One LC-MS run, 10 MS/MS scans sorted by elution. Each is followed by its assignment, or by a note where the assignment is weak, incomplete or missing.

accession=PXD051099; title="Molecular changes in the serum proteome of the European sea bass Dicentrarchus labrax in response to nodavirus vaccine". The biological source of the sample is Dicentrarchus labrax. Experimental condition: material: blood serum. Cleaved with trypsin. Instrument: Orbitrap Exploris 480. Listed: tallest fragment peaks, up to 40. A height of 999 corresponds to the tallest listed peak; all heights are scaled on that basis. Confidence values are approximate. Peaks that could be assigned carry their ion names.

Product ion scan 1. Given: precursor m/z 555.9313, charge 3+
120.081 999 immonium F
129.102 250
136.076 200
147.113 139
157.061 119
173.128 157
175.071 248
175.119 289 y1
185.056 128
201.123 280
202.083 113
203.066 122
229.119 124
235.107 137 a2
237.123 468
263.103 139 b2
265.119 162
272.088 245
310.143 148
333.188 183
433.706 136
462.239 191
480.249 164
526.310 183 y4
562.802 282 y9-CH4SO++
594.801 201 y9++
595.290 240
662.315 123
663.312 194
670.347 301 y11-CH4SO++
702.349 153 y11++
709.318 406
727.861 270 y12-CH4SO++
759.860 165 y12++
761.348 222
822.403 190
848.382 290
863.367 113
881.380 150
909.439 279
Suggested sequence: FN(deam)SQPM(ox)RFDHTIR 0.75

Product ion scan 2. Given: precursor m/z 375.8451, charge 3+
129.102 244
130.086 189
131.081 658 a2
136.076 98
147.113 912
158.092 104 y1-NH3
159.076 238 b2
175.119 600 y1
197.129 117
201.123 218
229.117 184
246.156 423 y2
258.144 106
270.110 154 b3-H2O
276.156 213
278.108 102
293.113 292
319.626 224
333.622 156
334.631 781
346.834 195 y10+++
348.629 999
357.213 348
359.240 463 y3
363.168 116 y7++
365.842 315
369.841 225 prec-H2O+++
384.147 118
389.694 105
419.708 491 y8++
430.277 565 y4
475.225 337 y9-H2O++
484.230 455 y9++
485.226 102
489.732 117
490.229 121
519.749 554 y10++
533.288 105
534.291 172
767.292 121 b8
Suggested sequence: SAEIGAEALAR plus a calcium ion in place of two protons (+37.947 Da), site not determined 0.90

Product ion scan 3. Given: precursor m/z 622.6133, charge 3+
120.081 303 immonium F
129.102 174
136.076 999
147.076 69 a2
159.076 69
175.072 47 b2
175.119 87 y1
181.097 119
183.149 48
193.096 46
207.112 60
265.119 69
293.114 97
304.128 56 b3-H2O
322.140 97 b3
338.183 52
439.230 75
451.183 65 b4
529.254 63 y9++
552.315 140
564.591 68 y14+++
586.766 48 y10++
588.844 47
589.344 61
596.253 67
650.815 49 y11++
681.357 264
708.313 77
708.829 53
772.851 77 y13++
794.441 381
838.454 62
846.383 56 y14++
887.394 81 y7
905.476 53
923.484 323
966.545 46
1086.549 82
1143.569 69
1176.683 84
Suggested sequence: SSFEDKDGLGPHNFC(cam)R 0.99

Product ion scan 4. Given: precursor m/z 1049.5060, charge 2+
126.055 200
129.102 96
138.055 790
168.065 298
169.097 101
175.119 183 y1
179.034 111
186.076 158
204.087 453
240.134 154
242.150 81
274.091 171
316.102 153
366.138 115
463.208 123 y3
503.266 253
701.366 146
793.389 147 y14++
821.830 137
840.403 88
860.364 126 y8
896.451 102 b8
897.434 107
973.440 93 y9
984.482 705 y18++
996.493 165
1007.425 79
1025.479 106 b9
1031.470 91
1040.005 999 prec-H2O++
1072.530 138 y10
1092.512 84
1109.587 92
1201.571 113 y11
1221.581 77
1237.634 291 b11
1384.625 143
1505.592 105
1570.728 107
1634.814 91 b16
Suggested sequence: EGPVERVEEVIGGGPEC(cam)QR at M+1 0.90

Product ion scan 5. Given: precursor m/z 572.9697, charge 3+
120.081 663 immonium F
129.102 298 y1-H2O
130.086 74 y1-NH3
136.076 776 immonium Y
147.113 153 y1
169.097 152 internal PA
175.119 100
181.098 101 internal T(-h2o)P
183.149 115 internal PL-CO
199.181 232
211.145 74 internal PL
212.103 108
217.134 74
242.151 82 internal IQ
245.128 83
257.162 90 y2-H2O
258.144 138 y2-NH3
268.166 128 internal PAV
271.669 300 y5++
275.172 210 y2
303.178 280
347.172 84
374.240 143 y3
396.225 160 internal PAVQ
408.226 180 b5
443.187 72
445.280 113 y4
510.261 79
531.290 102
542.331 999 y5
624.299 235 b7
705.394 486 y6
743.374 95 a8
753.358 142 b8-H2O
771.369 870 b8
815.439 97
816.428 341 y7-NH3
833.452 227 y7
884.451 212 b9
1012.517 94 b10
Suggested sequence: GGT(-h2o)PLTDFIQYPAVQK 0.45; or GGTPLT(-h2o)DFIQYPAVQK 0.25; or GGTPLTD(-h2o)FIQYPAVQK 0.15

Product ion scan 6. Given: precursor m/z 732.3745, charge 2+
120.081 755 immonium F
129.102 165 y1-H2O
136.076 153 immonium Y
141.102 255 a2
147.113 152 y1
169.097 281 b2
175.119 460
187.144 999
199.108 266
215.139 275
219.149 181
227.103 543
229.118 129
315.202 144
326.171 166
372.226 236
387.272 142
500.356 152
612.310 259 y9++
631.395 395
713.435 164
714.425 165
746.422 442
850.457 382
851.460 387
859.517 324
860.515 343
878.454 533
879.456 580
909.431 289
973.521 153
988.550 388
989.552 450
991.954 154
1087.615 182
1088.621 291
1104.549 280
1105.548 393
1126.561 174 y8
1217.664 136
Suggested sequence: APAPPVYYFFYK at M+1 0.65

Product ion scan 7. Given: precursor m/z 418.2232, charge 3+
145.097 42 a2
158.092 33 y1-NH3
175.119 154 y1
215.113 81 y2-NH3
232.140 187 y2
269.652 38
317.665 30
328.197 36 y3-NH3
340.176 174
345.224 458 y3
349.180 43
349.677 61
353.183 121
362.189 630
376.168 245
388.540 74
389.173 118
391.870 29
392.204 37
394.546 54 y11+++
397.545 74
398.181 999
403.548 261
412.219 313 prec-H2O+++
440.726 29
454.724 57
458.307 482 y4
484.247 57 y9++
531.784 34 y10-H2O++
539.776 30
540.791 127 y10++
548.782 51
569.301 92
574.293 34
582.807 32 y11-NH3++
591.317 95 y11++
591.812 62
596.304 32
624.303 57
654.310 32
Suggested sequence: ATLSVLGDILGR and a calcium ion in place of two protons (+37.947 Da), position not fixed by the fragments 0.90

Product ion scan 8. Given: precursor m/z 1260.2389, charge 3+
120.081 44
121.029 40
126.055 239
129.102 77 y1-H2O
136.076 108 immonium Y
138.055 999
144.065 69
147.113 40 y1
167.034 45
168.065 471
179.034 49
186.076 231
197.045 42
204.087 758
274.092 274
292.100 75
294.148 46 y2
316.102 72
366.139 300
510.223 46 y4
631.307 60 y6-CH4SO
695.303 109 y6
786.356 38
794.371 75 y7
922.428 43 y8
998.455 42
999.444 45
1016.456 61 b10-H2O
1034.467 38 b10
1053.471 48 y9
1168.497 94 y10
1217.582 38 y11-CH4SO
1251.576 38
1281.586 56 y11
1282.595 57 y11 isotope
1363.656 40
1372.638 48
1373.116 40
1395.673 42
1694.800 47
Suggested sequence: SDVNTDTTSLPNSDMLQTYGNQLLDMQVGQTDM(ox)K at M+2 0.85

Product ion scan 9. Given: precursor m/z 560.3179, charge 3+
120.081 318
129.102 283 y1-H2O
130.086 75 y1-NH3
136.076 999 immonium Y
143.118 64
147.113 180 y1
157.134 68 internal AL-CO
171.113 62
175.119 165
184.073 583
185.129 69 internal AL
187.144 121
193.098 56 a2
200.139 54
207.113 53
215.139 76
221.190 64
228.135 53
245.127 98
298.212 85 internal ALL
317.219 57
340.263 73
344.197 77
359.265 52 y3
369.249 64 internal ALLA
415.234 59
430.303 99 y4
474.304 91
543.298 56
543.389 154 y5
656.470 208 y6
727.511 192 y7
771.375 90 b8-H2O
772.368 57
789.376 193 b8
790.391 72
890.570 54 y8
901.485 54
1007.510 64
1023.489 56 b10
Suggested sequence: GYT(-h2o)LEATAYALLALVK 0.15; or GYTLEAT(-h2o)AYALLALVK 0.15; or GYTLE(-h2o)ATAYALLALVK 0.05

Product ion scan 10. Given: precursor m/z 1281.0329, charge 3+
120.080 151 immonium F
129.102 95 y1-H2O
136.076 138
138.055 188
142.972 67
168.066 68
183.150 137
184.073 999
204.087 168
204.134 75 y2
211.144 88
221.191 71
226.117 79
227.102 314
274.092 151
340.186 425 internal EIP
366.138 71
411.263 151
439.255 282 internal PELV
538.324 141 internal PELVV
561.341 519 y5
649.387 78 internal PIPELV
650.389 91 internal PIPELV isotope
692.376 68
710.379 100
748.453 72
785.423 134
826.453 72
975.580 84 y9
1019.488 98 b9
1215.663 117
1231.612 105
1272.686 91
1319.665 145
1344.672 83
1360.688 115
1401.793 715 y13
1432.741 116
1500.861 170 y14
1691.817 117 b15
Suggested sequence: M(ox)SLPQFGLEIVSMEIPIPELVVPESLTLSIPLFGK at M+1 0.20; or MSLPQFGLEIVSM(ox)EIPIPELVVPESLTLSIPLFGK at M+1 0.20; or MSLP(ox)QFGLEIVSMEIPIPELVVPESLTLSIPLFGK at M+1 0.15